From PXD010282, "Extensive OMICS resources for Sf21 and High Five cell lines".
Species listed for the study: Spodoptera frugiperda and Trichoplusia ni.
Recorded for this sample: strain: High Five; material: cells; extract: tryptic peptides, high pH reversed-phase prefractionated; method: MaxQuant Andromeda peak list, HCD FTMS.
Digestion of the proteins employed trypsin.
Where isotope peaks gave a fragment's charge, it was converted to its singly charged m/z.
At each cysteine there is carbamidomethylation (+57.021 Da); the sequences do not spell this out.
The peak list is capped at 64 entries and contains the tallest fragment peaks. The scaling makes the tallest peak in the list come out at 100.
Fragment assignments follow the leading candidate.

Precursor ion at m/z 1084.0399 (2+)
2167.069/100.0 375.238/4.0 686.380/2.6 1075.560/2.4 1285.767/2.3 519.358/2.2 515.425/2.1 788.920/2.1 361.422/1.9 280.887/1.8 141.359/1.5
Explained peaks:
375.24  y3
686.38  y6
2167.07  prec
Rank 1: HRTDNEISTEQAVPVDSLR
Certainty: 0.60
Measured neutral mass: 2166.065 Da